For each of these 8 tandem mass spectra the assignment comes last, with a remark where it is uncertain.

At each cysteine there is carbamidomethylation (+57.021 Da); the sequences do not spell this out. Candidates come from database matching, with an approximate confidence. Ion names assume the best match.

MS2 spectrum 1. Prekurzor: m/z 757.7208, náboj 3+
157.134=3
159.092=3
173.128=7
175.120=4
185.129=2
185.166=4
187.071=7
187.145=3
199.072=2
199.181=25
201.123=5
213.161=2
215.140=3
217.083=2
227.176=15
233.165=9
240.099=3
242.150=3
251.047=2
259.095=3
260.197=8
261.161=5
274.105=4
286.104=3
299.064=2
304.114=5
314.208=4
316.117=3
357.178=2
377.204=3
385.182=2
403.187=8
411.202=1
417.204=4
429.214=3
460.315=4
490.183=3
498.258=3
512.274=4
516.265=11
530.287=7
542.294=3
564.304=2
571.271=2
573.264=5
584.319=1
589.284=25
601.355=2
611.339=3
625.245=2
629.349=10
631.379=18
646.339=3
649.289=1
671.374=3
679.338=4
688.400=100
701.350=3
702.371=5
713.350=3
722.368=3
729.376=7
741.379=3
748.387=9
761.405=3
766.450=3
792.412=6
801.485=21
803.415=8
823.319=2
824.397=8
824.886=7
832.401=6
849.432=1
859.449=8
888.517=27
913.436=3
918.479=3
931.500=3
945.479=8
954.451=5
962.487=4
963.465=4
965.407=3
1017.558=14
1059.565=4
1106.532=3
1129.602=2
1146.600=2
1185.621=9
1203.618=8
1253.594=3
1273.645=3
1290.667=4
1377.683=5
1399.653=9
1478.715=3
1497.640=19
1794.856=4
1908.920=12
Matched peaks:
260.197 y2 +LK
187.145 y3^2 +L
460.315 y4 +S
631.379 y6 +GN
688.400 y7 +G
801.485 y8 +L
888.517 y9 +S
1017.558 y10 +E
1146.600 y11 +E
1203.618 y12 +G
1290.667 y13 +S
1377.683 y14 +S
1478.715 y15 +T
227.176 b2 +II
314.208 b3 +S
530.287 b5 +SE
629.349 b6 +V
792.412 b7 +Y
1253.594 b12
671.374 y7-NH3
1185.621 y12-H2O
1273.645 y13-NH3
512.274 b5-H2O
611.339 b6-H2O
962.487 b9-H2O
1106.532 b11-H2O
199.181 a2
601.355 a6
173.128 int(IS-CO)
187.071 int(GE)
199.072 int(SE-H2O)
201.123 int(IS)
217.083 int(SE)
259.095 int(EE)
274.105 int(SGE)
286.104 int(SSE-H2O)
304.114 int(SSE)
Best candidate: IISSEVYTSSGEESLGGNSLLK with an M+1 precursor
Reliability: confident

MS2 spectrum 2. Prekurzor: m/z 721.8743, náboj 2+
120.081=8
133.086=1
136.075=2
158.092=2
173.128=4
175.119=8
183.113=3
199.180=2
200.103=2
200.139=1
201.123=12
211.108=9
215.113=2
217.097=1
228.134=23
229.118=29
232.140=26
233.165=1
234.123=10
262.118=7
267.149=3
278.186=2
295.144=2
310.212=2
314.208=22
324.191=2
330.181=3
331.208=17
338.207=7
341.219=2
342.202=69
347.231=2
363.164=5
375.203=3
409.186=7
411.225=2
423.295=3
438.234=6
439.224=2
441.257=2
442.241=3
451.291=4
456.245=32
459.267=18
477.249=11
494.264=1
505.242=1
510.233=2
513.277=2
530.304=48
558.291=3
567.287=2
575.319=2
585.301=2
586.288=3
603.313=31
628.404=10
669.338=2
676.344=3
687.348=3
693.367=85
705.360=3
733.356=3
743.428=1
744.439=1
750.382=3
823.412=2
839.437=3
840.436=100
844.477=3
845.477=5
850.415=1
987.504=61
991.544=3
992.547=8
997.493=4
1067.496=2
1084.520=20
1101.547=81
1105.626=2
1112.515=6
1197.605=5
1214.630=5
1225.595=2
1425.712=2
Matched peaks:
175.119 y1 +R
232.140 y2 +G
331.208 y3 +V
459.267 y4 +Q
530.304 y5 +A
693.367 y6 +Y
840.436 y7 +F
987.504 y8 +F
1101.547 y9 +N
1214.630 y10 +L
229.118 b2 +[Formyl]-SL
342.202 b3 +L
456.245 b4 +N
603.313 b5 +F
750.382 b6 +F
158.092 y1-NH3
215.113 y2-NH3
441.257 y4-H2O
442.241 y4-NH3
513.277 y5-NH3
676.344 y6-NH3
823.412 y7-NH3
1084.520 y9-NH3
1197.605 y10-NH3
211.108 b2-H2O
324.191 b3-H2O
438.234 b4-H2O
585.301 b5-H2O
586.288 b5-NH3
733.356 b6-NH3
201.123 a2
314.208 a3
575.319 a5
200.103 int(AQ)
200.139 int(LN-CO)
228.134 int(LN)
234.123 int(NF-CO)
262.118 int(NF)
267.149 int(FF-CO)
295.144 int(FF)
341.219 int(LLN)
363.164 int(YAQ)
375.203 int(LNF)
409.186 int(NFF)
510.233 int(FYAQ)
120.081 imm F
136.075 imm Y
Best candidate: [Formyl]-SLLNFFYAQVGR
Reliability: tentative
Lower-ranked matches: S[Formyl]LLNFFYAQVGR, doubtful
Same sequence; the site is what is uncertain.

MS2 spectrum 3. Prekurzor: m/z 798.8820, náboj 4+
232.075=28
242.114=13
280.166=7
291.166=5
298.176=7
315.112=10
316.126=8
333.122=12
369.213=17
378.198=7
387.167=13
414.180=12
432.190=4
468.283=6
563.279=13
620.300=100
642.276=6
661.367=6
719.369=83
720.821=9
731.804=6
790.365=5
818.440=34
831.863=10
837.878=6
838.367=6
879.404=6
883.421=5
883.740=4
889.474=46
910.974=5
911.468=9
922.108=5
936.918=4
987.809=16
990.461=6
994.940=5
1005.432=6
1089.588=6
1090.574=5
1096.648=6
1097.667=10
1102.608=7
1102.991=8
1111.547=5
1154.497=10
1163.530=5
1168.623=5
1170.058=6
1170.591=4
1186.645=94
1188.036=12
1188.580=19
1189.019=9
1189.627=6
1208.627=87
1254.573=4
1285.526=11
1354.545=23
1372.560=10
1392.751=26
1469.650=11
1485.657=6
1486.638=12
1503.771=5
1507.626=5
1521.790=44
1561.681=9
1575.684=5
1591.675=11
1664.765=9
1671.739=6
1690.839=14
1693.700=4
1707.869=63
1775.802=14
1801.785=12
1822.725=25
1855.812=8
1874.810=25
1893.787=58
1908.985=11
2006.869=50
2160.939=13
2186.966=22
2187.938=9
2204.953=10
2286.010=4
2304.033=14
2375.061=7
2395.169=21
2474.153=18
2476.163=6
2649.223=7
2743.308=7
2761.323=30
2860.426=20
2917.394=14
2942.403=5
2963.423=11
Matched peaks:
291.166 y3 +SGK
378.198 y4 +S
563.279 y6 +GQ
620.300 y7 +G
719.369 y8 +V
818.440 y9 +V
889.474 y10 +A
1089.588 y12 +TV
1186.645 y13 +P
1521.790 y16 +E[Cation:Na]AL
1707.869 y17 +W
910.974 y18^2 +L
1170.058 y24^2
2476.163 y25 +H
883.421 y27^3 +GD
2761.323 y28 +L
2860.426 y29 +V
987.809 y30^3 +T
232.075 b2 +AC
333.122 b3 +T
432.190 b4 +V
1154.497 b12
1285.526 b13 +M
1372.560 b14 +S
1485.657 b15 +L
1671.739 b16 +W
1822.725 b17 +E[Cation:Na]
1893.787 b18 +A
2006.869 b19 +L
2204.953 b21 +PT
1102.991 b21^2
2304.033 b22 +V
2375.061 b23 +A
1188.036 b23^2
2474.153 b24 +V
1168.623 y13-H2O
1503.771 y16-H2O
1690.839 y17-NH3
2743.308 y28-H2O
315.112 b3-H2O
414.180 b4-H2O
1354.545 b14-H2O
994.940 b19-H2O^2
2186.966 b21-H2O
2286.010 b22-H2O
280.166 int(PTV-H2O)
298.176 int(PTV)
369.213 int(PTVA)
468.283 int(PTVAV)
911.468 y18^2 isotope
Best candidate: ACTVLGDHGGEGMSLWEALPTVAVVGGQSSGK with a sodium ion in place of a proton (+21.982 Da); the site is not settled
Reliability: fairly confident

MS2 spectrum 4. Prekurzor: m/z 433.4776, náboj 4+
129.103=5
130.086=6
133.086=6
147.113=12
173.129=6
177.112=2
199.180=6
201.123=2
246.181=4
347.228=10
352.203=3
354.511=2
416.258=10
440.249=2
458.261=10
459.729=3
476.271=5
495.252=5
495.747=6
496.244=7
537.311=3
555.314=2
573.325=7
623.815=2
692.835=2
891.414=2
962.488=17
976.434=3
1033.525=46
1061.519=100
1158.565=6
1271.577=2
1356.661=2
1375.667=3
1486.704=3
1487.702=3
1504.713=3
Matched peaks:
147.113 y1 +K
246.181 y2 +V
347.228 y3 +T
476.271 y4 +E
573.325 y5 +P
1375.667 y13
1504.713 y14 +E
891.414 b8
1061.519 b10 +VA
1158.565 b11 +P
129.103 y1-H2O
130.086 y1-NH3
458.261 y4-H2O
555.314 y5-H2O
1486.704 y14-H2O
1487.702 y14-NH3
199.180 a2
1033.525 a10
173.129 int(TV-CO)
201.123 int(TV)
Best candidate: IIEEGPITVAPPETVK with a calcium ion in place of two protons (+37.947 Da); the site is not settled
Reliability: fairly confident

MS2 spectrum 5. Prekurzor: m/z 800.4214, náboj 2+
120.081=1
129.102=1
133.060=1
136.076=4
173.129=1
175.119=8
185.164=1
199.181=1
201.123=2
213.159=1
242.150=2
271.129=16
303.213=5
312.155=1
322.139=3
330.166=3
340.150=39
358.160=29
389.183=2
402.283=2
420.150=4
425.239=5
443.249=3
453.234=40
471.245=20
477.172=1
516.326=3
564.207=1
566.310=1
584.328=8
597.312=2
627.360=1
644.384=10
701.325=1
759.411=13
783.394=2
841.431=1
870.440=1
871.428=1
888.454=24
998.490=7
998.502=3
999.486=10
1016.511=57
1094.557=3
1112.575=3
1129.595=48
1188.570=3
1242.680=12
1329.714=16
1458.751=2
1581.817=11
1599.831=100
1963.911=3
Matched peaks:
175.119 y1 +R
303.213 y2 +K
402.283 y3 +V
516.326 y4 +N
644.384 y5 +Q
759.411 y6 +D
888.454 y7 +E
1016.511 y8 +Q
1129.595 y9 +I
1242.680 y10 +L
1329.714 y11 +S
1458.751 y12 +E
271.129 b2 +[Formyl]-IE
358.160 b3 +S
471.245 b4 +L
584.328 b5 +I
841.431 b7 +QE
627.360 y5-NH3
870.440 y7-H2O
871.428 y7-NH3
998.502 y8-H2O
999.486 y8-NH3
1112.575 y9-NH3
340.150 b3-H2O
453.234 b4-H2O
330.166 a3
443.249 a4
1599.831 parent
173.129 int(SL-CO)
201.123 int(SL)
242.150 int(IQ)
Best candidate: [Formyl]-IESLIQEDQNVKR
Reliability: fairly confident

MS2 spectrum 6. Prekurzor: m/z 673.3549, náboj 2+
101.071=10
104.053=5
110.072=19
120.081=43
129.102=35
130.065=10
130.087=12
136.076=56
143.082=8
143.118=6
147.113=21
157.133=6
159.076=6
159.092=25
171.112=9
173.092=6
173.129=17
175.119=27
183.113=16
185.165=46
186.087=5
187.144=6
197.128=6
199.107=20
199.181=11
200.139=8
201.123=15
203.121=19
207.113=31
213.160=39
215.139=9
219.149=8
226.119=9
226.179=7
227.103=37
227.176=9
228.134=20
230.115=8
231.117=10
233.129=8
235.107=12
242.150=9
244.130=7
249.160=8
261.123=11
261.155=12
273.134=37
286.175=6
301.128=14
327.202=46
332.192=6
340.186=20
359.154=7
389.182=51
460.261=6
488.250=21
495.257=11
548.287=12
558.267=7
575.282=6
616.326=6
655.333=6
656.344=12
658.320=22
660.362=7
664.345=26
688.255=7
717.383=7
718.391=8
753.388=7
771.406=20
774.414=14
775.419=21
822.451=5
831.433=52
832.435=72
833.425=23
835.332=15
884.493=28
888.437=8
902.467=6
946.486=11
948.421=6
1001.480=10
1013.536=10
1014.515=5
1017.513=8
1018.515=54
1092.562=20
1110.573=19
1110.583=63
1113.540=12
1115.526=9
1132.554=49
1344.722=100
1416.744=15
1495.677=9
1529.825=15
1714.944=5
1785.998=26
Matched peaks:
175.119 y1 +R
660.362 y6
717.383 y7 +G
774.414 y8 +G
831.433 y9 +G
1017.513 y10 +W
213.160 b2 +VL
327.202 b3 +N
1113.540 y11-H2O
185.165 a2
159.092 imm W
718.391 y7 isotope
775.419 y8 isotope
832.435 y9 isotope
1018.515 y10 isotope
Best candidate: VLNWGGGLGSVER with an M+2 precursor
Reliability: leaning
Lower-ranked matches: VLN[Deamidated]WGGGLGSVER with an M+1 precursor, doubtful
A deamidated peptide is hard to tell from a heavier isotope of the unmodified one.

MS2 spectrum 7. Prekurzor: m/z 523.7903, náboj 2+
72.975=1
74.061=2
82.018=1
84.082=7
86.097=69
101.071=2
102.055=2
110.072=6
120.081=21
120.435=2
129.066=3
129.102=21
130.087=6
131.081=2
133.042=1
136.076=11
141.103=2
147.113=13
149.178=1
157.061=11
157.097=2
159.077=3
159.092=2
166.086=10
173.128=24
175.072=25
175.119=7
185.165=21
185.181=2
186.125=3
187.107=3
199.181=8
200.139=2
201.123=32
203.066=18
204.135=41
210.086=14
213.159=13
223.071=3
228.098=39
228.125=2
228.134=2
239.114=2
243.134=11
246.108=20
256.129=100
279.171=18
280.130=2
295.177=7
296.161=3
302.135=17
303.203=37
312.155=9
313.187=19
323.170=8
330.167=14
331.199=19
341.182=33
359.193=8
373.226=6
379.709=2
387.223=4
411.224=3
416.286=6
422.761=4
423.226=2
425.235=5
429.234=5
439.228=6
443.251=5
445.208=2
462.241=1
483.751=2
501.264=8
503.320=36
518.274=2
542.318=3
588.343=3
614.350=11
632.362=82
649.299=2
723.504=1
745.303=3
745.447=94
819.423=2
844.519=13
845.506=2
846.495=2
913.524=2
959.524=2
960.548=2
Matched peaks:
147.113 y1 +K
204.135 y2 +G
303.203 y3 +V
416.286 y4 +I
503.320 y5 +S
632.362 y6 +E
745.447 y7 +L
373.226 y7^2
844.519 y8 +V
422.761 y8^2
203.066 b2 +[Formyl]-SS
302.135 b3 +V
129.102 y1-H2O
130.087 y1-NH3
186.125 y2-H2O
187.107 y2-NH3
614.350 y6-H2O
175.072 a2
157.097 int(VG)
173.128 int(SI-CO)
185.165 int(VL-CO)
201.123 int(SI)
213.159 int(VL)
243.134 int(LE)
312.155 int(LES-H2O)
330.167 int(LES)
429.234 int(SVLE)
443.251 int(LESI)
84.082 imm K-NH3
86.097 imm L/I
102.055 imm E
Best candidate: [Formyl]-SSVLESIVGK
Reliability: tentative
Lower-ranked matches: S[Formyl]SVLESIVGK, doubtful; SS[Formyl]VLESIVGK, doubtful
Same sequence; the site is what is uncertain.

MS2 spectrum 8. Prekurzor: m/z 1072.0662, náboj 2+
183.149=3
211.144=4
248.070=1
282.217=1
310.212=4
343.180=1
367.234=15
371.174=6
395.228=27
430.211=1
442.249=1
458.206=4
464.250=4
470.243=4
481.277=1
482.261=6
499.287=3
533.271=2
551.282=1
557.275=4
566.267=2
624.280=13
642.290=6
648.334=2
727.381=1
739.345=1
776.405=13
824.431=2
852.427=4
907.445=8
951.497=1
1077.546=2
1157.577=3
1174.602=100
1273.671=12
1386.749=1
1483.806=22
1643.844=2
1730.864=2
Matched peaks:
566.267 y4
776.405 y6 +PI
907.445 y7 +M
1077.546 y9 +GI
1174.602 y10 +P
1273.671 y11 +V
1386.749 y12 +I
1483.806 y13 +P
1643.844 y14 +C
1730.864 y15 +S
499.287 b5
1157.577 y10-NH3
395.228 b4-NH3
481.277 b5-H2O
482.261 b5-NH3
642.290 b6-NH3
739.345 b7-NH3
852.427 b8-NH3
951.497 b9-NH3
183.149 int(PI-CO)
211.144 int(PI)
248.070 int(SC)
310.212 int(PIV)
367.234 int(IVPG)
371.174 int(CPI)
458.206 int(ISCP)
470.243 int(CPIV)
Best candidate: QIGISCPIVPGIMPINNYR with an M+1 precursor
Reliability: confident

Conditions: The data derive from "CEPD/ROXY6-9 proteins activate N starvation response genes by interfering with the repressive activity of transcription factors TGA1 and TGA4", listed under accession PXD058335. Sample origin: Arabidopsis thaliana. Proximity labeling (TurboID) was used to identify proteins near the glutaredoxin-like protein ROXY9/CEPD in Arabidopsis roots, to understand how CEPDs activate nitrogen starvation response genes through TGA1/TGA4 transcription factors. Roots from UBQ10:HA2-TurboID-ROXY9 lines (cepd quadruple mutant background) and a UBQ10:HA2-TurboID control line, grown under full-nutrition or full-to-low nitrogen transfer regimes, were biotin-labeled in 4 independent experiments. Peptides were generated by digestion with trypsin. The measurements were made on Q Exactive HF. Fragment m/z values are singly charged equivalents where a charge could be assigned, and as recorded otherwise.